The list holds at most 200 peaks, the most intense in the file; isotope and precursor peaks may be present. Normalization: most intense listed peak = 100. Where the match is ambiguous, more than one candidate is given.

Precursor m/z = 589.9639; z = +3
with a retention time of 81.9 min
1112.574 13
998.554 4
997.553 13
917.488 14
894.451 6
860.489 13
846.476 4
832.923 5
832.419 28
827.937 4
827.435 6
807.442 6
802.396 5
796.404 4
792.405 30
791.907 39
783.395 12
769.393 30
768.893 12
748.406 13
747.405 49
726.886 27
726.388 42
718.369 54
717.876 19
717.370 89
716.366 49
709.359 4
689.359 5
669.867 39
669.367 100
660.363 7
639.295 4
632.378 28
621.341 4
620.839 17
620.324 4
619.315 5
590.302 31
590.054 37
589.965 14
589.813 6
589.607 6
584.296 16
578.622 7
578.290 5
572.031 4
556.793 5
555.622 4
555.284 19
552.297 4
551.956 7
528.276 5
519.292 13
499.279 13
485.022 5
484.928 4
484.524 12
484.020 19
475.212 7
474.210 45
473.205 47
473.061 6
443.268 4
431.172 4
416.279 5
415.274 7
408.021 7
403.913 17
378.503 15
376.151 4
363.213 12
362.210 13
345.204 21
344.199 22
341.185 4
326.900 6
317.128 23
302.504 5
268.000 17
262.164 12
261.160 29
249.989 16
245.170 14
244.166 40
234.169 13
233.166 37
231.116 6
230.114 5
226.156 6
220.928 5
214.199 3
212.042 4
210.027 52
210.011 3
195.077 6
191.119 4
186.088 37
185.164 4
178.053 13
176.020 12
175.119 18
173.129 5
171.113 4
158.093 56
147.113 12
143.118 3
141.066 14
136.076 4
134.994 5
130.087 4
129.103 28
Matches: {"NAMNPKDHIDLSKER": 0.99}
Mods: none; Calculated mass: 1766.8734 Da; Precursor error: -2.0 ppm; Explained intensity: 38%; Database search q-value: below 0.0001
Interpreted peaks:
a2 158.093
y1 175.119
b2 186.088
int PK 226.156
b3 317.128
int PKD 341.185
b4 431.172
y8^2+ 499.279
y4 519.292
y13^3+ 528.276
y14^3+ 551.956
y9^2+ 556.793
prec-NH3^3+ 584.296
prec^3+ 589.965
y10^2+ 620.839
y10^2+ iso1 621.341
y5 632.378
b6-NH3 639.295
y11-H2O^2+ 660.363
y11^2+ 669.367
y11^2+ iso1 669.867
y12^2+ 726.388
y12^2+ iso1 726.886
y6 747.405
y6 iso1 748.406
y13-NH3^2+ 783.395
y13^2+ 791.907
y13^2+ iso1 792.405
y14^2+ 827.435
y14^2+ iso1 827.937
y7 860.489
y8 997.553
y8 iso1 998.554
y9 1112.574

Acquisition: Proteolytic enzyme: trypsin. Spectra from Q Exactive.